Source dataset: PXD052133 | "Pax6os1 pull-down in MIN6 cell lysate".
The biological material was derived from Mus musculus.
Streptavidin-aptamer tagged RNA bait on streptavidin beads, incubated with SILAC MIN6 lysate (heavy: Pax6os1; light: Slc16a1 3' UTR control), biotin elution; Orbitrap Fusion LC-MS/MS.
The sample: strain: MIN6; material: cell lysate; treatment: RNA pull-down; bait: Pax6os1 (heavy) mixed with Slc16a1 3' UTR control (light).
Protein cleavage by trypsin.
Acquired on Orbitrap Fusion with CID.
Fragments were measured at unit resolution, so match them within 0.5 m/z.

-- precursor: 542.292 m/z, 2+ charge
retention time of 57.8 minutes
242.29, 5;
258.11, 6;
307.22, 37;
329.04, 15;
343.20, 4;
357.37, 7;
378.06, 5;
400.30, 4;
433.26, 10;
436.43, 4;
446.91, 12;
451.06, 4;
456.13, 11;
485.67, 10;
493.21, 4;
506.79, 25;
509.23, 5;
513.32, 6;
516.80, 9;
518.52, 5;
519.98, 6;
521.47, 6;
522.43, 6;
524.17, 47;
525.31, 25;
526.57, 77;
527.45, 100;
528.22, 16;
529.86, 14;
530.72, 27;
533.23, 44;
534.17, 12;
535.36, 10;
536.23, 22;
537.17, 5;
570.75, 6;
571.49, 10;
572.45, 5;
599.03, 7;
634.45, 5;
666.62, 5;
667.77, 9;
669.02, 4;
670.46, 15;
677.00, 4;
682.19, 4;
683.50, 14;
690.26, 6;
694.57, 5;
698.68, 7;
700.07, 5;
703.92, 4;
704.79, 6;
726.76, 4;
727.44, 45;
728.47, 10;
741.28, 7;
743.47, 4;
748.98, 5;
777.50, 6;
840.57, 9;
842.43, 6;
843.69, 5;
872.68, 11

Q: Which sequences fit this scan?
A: AGDLGVDLTSK[Label:13C(6)15N(2)] 99%

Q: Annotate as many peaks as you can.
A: 727.44 y7, 533.23 precursor-H2O²⁺, 506.79 y10²⁺, 670.46 y6, 456.13 y4, 571.49 y5, 728.47 y7 13C, 840.57 y8, 357.37 b4, 741.28 b8, 842.43 b9, 513.32 b6, 572.45 y5 13C, 242.29 y2, 343.20 y3

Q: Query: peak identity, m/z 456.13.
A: The ion y4 accounts for m/z 456.13: the last 4 residues (LTSK), charge 1+.